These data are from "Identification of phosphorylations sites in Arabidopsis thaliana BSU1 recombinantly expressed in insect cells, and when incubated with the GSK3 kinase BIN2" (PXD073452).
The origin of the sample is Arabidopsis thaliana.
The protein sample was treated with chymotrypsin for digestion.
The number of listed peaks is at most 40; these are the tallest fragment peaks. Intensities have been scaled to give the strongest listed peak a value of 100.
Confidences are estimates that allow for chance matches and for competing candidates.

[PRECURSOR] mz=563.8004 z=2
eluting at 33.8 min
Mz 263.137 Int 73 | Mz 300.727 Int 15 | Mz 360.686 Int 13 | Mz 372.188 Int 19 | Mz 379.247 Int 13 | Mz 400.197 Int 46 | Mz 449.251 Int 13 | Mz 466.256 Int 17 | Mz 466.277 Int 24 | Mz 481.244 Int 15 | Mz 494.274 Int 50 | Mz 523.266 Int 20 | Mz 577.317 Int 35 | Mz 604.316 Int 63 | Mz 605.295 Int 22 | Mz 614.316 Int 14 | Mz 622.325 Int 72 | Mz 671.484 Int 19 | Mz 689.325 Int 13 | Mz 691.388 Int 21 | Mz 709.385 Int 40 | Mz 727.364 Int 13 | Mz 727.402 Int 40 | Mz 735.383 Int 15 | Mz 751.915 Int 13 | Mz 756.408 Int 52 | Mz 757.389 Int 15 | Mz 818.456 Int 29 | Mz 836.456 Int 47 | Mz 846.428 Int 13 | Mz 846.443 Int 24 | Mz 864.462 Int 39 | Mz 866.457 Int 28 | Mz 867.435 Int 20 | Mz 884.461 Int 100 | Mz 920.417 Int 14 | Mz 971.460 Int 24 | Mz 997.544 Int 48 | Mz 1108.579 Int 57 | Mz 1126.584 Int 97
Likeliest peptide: ELQDKIHPF
Posterior probability: 99%
Other contenders: nothing close
Modifications: none | Precursor mass error: +3.9 ppm | Share of listed intensity explained: 54% | Backbone bonds with an ion: 6 of 8 | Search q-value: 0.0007 | Taxon: Bos taurus | Peptide ends: one end was not made by the enzyme
Annotation: 263.137 y2+, 372.188 internal QDK, 379.247 internal KIH, 400.197 y3+, 494.274 internal DKIH, 614.316 b5+, 709.385 b6-H2O+, 727.402 b6+, 756.408 y6+, 846.443 b7-H2O+, 864.462 b7+, 866.457 y7-H2O+, 867.435 y7-NH3+, 884.461 y7+, 997.544 y8+, 1126.584 precursor+